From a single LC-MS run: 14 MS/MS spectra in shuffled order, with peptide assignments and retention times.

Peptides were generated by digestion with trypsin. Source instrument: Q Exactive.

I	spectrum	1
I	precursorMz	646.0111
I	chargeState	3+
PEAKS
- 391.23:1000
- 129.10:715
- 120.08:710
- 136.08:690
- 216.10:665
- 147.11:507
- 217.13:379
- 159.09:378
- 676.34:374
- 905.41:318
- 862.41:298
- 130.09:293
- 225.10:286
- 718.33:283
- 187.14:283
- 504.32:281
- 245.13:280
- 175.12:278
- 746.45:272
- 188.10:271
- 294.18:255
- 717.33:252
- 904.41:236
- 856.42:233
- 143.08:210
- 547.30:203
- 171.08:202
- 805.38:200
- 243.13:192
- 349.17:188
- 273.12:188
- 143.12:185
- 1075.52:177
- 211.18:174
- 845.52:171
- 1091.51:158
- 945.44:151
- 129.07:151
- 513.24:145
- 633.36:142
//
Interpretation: YRQVEEGTQVLELPFK
How sure: firm
Other possibilities: -
Annotation: 120.08 (immonium F) | 129.10 (y1-H2O) | 130.09 (y1-NH3) | 136.08 (immonium Y) | 147.11 (y1) | 217.13 (PF-CO internal) | 243.13 (LE internal) | 245.13 (PF internal) | 294.18 (y2) | 391.23 (y3) | 504.32 (y4) | 547.30 (b4) | 633.36 (y5) | 676.34 (b5) | 746.45 (y6) | 805.38 (b6) | 845.52 (y7) | 862.41 (b7) | 945.44 (b8-H2O) | 1091.51 (b9)
Recorded at 69.2 min

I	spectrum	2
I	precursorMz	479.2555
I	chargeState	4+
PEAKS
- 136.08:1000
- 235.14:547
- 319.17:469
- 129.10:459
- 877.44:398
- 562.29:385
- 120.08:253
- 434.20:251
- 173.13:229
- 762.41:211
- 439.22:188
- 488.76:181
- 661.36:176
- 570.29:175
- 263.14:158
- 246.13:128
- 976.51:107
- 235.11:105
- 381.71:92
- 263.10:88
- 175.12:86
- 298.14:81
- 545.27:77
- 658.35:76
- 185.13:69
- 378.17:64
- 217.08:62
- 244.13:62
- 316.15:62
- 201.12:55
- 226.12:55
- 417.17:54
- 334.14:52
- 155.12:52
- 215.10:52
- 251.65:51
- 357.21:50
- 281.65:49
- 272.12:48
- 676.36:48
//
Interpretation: IKDFATVYVDTVKDSGR
How sure: firm
Other possibilities: -
Annotation: 120.08 (immonium F) | 136.08 (immonium Y) | 173.13 (TV-CO internal) | 175.12 (y1) | 201.12 (TV internal) | 215.10 (VD internal) | 217.08 (DT internal) | 235.11 (DF-CO internal) | 235.14 (VY-CO internal) | 244.13 (b4-NH3++) | 263.10 (DF internal) | 263.14 (VY internal) | 281.65 (y5++) | 298.14 (VDT-H2O internal) | 316.15 (VDT internal) | 319.17 (y3) | 334.14 (DFA internal) | 357.21 (b3) | 378.17 (YVD internal) | 381.71 (y7++) | 417.17 (y4-NH3) | 434.20 (y4) | 439.22 (y8++) | 488.76 (y9++) | 545.27 (y5-NH3) | 562.29 (y5) | 570.29 (y10++) | 658.35 (b6-H2O) | 661.36 (y6) | 676.36 (b6) | 762.41 (y7) | 877.44 (y8) | 976.51 (y9)
Recorded at 57.0 min

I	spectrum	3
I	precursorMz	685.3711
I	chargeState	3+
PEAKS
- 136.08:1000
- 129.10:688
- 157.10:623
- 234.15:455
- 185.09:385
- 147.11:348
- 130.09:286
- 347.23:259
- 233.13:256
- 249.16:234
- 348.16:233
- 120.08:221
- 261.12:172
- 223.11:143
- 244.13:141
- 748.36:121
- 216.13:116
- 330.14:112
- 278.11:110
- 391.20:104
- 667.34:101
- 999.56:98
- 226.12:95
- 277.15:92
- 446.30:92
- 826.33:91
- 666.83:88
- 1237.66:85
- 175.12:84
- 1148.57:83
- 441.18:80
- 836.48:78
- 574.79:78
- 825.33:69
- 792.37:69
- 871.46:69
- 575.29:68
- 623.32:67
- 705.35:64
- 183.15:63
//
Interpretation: SPYIDKITHYNYLVLSK
How sure: firm
Other possibilities: -
Annotation: 129.10 (y1-H2O) | 130.09 (y1-NH3) | 136.08 (immonium Y) | 147.11 (y1) | 157.10 (a2) | 185.09 (b2) | 216.13 (y2-H2O) | 233.13 (PY-CO internal) | 234.15 (y2) | 244.13 (DK internal) | 249.16 (YI-CO internal) | 261.12 (PY internal) | 277.15 (YI internal) | 278.11 (YN internal) | 330.14 (b3-H2O) | 347.23 (y3) | 348.16 (b3) | 391.20 (NYL internal) | 441.18 (YNY internal) | 446.30 (y4) | 666.83 (b11++) | 667.34 (b11++ iso1) | 748.36 (b12++) | 836.48 (y7) | 999.56 (y8) | 1237.66 (y10)
Recorded at 67.7 min

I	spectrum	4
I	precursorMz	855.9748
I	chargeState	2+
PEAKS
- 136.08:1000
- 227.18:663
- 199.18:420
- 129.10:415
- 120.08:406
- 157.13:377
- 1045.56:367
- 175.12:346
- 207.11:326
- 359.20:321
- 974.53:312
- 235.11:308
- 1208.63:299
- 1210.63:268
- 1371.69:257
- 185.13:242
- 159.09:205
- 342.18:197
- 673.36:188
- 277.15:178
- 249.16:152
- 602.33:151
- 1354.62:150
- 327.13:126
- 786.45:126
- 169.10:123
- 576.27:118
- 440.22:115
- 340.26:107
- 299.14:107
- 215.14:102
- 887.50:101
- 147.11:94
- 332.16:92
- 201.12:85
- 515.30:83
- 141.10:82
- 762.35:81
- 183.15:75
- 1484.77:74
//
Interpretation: LLIYYASTLASGVPSR
How sure: firm
Other possibilities: -
Annotation: 136.08 (immonium Y) | 157.13 (LA-CO internal) | 175.12 (y1) | 185.13 (LA internal) | 199.18 (a2) | 207.11 (YA-CO internal) | 215.14 (TL internal) | 227.18 (b2) | 235.11 (YA internal) | 249.16 (IY-CO internal) | 277.15 (IY internal) | 299.14 (YY-CO internal) | 327.13 (YY internal) | 340.26 (b3) | 342.18 (y3-NH3) | 359.20 (y3) | 440.22 (IYY internal) | 515.30 (y5) | 602.33 (y6) | 673.36 (y7) | 786.45 (y8) | 887.50 (y9) | 974.53 (y10) | 1045.56 (y11) | 1208.63 (y12) | 1371.69 (y13) | 1484.77 (y14)
Recorded at 76.6 min

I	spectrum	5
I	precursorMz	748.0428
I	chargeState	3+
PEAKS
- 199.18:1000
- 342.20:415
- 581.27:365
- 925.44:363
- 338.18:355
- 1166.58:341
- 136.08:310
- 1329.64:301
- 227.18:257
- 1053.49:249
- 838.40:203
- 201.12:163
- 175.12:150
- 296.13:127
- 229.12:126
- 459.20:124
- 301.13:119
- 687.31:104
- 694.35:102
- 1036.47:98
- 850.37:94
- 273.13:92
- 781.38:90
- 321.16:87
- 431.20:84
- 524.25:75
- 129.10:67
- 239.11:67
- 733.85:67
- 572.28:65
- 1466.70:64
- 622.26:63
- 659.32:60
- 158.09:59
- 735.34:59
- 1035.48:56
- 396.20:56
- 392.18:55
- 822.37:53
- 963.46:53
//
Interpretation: LIDLYGTHYLQSGSLGGEYR
How sure: firm
Other possibilities: -
Annotation: 136.08 (immonium Y) | 158.09 (y1-NH3) | 175.12 (y1) | 199.18 (a2) | 201.12 (SL internal) | 227.18 (b2) | 229.12 (ID internal) | 239.11 (TH internal) | 273.13 (HY-CO internal) | 296.13 (GTH internal) | 301.13 (HY internal) | 321.16 (y2-NH3) | 338.18 (y2) | 342.20 (b3) | 392.18 (DLY internal) | 459.20 (YGTH internal) | 524.25 (y4) | 581.27 (y5) | 694.35 (y6) | 733.85 (y13++) | 781.38 (y7) | 838.40 (y8) | 925.44 (y9) | 1035.48 (y10-H2O) | 1036.47 (y10-NH3) | 1053.49 (y10) | 1166.58 (y11) | 1329.64 (y12) | 1466.70 (y13)
Recorded at 72.1 min

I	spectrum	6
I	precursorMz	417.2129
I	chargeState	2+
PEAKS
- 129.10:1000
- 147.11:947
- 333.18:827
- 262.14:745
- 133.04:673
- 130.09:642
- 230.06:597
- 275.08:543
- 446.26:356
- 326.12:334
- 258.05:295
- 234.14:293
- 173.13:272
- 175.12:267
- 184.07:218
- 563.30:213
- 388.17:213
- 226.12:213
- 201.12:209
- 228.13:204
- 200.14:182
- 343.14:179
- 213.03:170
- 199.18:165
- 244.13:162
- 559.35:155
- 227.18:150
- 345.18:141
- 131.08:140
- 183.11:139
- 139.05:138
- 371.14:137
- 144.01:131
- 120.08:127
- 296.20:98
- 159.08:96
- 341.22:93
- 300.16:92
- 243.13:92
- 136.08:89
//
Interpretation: C(+57.02)NLLADK
How sure: firm
Other possibilities: -
Annotation: 129.10 (y1-H2O) | 130.09 (y1-NH3) | 133.04 (a1) | 147.11 (y1) | 199.18 (LL-CO internal) | 200.14 (NL-CO internal) | 227.18 (LL internal) | 228.13 (NL internal) | 244.13 (y2-H2O) | 258.05 (b2-NH3) | 262.14 (y2) | 275.08 (b2) | 300.16 (LAD internal) | 333.18 (y3) | 341.22 (NLL internal) | 371.14 (b3-NH3) | 388.17 (b3) | 446.26 (y4) | 559.35 (y5)
Recorded at 32.6 min

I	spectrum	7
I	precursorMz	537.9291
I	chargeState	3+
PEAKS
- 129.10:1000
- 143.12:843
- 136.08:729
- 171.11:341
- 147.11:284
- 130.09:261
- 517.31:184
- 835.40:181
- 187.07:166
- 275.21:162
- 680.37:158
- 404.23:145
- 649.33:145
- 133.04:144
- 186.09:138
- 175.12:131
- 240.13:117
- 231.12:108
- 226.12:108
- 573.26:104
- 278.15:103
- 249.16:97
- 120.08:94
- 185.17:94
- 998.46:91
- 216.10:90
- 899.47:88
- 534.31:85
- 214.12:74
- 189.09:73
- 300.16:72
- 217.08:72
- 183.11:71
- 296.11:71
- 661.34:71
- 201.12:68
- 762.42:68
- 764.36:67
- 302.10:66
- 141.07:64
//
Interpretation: LGEVNTYADDMQKK
How sure: firm
Other possibilities: -
Annotation: 129.10 (y1-H2O) | 130.09 (y1-NH3) | 136.08 (immonium Y) | 143.12 (a2) | 147.11 (y1) | 171.11 (b2) | 187.07 (GE internal) | 214.12 (VN internal) | 216.10 (NT internal) | 275.21 (y2) | 300.16 (b3) | 302.10 (ADD internal) | 534.31 (y4) | 649.33 (y5) | 764.36 (y6) | 835.40 (y7) | 998.46 (y8)
Recorded at 39.2 min

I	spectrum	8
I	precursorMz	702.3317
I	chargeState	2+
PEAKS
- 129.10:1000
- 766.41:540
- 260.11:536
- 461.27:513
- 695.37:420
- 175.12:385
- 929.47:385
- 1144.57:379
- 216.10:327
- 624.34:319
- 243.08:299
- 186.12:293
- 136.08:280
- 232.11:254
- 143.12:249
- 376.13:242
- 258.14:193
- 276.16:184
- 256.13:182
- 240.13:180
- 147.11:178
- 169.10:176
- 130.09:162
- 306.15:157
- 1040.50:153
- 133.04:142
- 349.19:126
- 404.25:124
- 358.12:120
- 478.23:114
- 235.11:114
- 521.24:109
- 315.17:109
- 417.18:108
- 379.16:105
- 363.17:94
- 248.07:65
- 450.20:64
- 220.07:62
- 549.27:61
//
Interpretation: VC(+57.02)SQYAAYGKEK
How sure: firm
Other possibilities: -
Annotation: 129.10 (y1-H2O) | 130.09 (y1-NH3) | 133.04 (immonium C(cam)) | 136.08 (immonium Y) | 147.11 (y1) | 186.12 (GK internal) | 216.10 (SQ internal) | 220.07 (C(+57.02)S-CO internal) | 232.11 (a2) | 235.11 (YA internal) | 248.07 (C(+57.02)S internal) | 258.14 (y2-H2O) | 260.11 (b2) | 276.16 (y2) | 306.15 (YAA internal) | 315.17 (GKE internal) | 349.19 (YGK internal) | 358.12 (C(+57.02)SQ-H2O internal) | 363.17 (QYA internal) | 376.13 (C(+57.02)SQ internal) | 379.16 (SQY internal) | 404.25 (y3) | 450.20 (SQYA internal) | 461.27 (y4) | 478.23 (YGKE internal) | 624.34 (y5) | 695.37 (y6) | 766.41 (y7) | 929.47 (y8) | 1040.50 (y9-NH3) | 1144.57 (y10)
Recorded at 25.8 min

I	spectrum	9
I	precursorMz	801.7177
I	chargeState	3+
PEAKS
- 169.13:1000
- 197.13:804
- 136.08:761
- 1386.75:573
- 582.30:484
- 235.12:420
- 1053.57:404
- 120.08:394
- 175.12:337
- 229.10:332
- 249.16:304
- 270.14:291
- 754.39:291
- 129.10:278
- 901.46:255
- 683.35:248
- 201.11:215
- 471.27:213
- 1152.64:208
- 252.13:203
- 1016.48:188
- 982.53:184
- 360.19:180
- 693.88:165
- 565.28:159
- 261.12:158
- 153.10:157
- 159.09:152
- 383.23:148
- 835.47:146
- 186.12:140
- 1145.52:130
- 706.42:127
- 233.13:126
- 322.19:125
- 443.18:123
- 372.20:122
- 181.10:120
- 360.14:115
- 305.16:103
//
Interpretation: GKWVPVPMMTMEDFATPYFR
How sure: firm
Other possibilities: -
Annotation: 120.08 (immonium F) | 136.08 (immonium Y) | 159.09 (immonium W) | 175.12 (y1) | 186.12 (b2) | 252.13 (ATP-H2O internal) | 270.14 (ATP internal) | 305.16 (y2-NH3) | 322.19 (y2) | 360.14 (PMM internal) | 372.20 (b3) | 471.27 (b4) | 565.28 (y4-NH3) | 582.30 (y4) | 683.35 (y5) | 754.39 (y6) | 901.46 (y7) | 1016.48 (y8) | 1145.52 (y9)
Apparently also in the isolation window: LYPVYPTALPHVAFEGFLITR, charge 3, m/z 802.11; its peaks: 706.42 (y6) | 835.47 (y7) | 982.53 (y8) | 1053.57 (y9) | 1152.64 (y10) | 1386.75 (y12)
Recorded at 78.8 min

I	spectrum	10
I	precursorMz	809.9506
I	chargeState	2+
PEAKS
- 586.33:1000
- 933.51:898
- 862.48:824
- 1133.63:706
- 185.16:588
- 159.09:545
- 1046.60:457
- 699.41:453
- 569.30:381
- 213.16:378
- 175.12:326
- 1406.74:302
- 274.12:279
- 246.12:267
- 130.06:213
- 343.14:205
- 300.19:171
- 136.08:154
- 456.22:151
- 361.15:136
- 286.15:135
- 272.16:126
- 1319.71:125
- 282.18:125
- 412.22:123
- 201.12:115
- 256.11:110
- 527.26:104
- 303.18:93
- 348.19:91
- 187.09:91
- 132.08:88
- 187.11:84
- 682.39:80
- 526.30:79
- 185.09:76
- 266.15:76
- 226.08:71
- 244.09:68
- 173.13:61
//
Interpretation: LVSWSLAYLPSVQR
How sure: firm
Other possibilities: -
Annotation: 136.08 (immonium Y) | 159.09 (immonium W) | 173.13 (SL-CO internal) | 175.12 (y1) | 185.09 (PS internal) | 185.16 (a2) | 187.11 (VS internal) | 201.12 (SL internal) | 213.16 (b2) | 246.12 (SW-CO internal) | 256.11 (SW-H2O internal) | 272.16 (SLA internal) | 274.12 (SW internal) | 282.18 (b3-H2O) | 286.15 (y2-NH3) | 300.19 (b3) | 303.18 (y2) | 343.14 (SWS-H2O internal) | 348.19 (LAY internal) | 361.15 (SWS internal) | 412.22 (PSVQ internal) | 569.30 (y5-NH3) | 586.33 (y5) | 682.39 (y6-NH3) | 699.41 (y6) | 862.48 (y7) | 933.51 (y8) | 1046.60 (y9) | 1133.63 (y10) | 1319.71 (y11) | 1406.74 (y12)
Recorded at 77.5 min

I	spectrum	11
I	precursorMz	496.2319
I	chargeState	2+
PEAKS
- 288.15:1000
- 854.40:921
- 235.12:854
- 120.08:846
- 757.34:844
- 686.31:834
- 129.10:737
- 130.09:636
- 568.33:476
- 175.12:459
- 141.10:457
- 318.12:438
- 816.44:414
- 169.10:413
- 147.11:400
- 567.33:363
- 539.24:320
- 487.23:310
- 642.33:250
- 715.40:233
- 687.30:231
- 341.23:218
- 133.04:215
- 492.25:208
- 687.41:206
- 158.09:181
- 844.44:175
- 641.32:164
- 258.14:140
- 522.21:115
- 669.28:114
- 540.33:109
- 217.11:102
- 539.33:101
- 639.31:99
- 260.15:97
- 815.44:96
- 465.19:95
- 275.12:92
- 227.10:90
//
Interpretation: HPAFGFC(+57.02)R
How sure: firm
Other possibilities: -
Annotation: 120.08 (immonium F) | 133.04 (immonium C(cam)) | 141.10 (PA-CO internal) | 158.09 (y1-NH3) | 169.10 (PA internal) | 175.12 (y1) | 217.11 (b2-H2O) | 235.12 (b2) | 288.15 (b3-H2O) | 318.12 (y2-NH3) | 465.19 (y3-NH3) | 487.23 (precursor-H2O++) | 522.21 (y4-NH3) | 539.24 (y4) | 639.31 (b6-H2O) | 669.28 (y5-NH3) | 686.31 (y5) | 757.34 (y6) | 854.40 (y7)
Recorded at 37.4 min

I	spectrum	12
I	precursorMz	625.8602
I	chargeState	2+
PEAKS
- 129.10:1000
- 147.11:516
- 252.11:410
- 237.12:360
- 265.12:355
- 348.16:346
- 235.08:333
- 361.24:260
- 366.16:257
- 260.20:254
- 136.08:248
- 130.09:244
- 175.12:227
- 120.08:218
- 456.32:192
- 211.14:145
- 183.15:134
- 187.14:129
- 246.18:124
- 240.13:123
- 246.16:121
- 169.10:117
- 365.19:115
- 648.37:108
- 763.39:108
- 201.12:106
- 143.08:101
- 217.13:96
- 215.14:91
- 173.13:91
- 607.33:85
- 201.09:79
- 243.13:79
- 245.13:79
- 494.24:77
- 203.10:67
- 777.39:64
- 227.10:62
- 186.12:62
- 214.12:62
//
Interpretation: NHLELSTPLVK
How sure: firm
Other possibilities: -
Annotation: 129.10 (y1-H2O) | 130.09 (y1-NH3) | 147.11 (y1) | 235.08 (b2-NH3) | 246.18 (y2) | 252.11 (b2) | 365.19 (b3) | 456.32 (y4) | 494.24 (b4) | 777.39 (b7-H2O)
Recorded at 51.6 min

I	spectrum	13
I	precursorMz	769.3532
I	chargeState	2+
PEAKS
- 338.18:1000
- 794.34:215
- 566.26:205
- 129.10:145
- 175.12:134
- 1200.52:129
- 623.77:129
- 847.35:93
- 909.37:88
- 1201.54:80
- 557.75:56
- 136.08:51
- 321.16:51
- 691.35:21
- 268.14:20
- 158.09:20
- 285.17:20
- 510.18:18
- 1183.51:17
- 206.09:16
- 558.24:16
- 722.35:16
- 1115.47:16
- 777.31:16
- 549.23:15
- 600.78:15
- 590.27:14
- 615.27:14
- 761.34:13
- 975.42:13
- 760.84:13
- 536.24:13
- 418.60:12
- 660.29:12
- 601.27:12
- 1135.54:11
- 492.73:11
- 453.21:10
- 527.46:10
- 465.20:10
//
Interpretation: YKDQRPC(+57.02)HDYR
How sure: firm
Other possibilities: -
Annotation: 136.08 (immonium Y) | 158.09 (y1-NH3) | 175.12 (y1) | 285.17 (QR internal) | 321.16 (y2-NH3) | 338.18 (y2) | 510.18 (PC(+57.02)HD internal) | 557.75 (y8-NH3++) | 566.26 (y8++) | 590.27 (y4) | 623.77 (y9++) | 691.35 (b5) | 760.84 (precursor-NH3++) | 761.34 (precursor-NH3++ iso1) | 847.35 (y6) | 1200.52 (b9)
Recorded at 19.3 min

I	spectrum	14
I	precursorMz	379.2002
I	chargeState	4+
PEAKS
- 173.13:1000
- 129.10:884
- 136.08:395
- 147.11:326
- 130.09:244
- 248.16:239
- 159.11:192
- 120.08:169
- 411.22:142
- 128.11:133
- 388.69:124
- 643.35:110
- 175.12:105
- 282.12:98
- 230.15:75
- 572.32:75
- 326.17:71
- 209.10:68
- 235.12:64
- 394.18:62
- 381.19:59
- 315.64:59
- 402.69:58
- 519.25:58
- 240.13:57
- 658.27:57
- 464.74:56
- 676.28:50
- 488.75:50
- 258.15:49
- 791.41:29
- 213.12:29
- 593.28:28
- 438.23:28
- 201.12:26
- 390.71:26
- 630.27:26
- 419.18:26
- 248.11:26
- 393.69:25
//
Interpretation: SIKEGAHGSHVYTK
How sure: firm
Other possibilities: -
Annotation: 129.10 (y1-H2O) | 130.09 (y1-NH3) | 136.08 (immonium Y) | 147.11 (y1) | 173.13 (a2) | 201.12 (b2) | 209.10 (AH internal) | 230.15 (y2-H2O) | 248.16 (y2) | 258.15 (b5++) | 282.12 (HGS internal) | 381.19 (GSHV internal) | 411.22 (y3) | 419.18 (HGSH internal) | 464.74 (y8++) | 593.28 (y11++) | 791.41 (y7)
Recorded at 22.0 min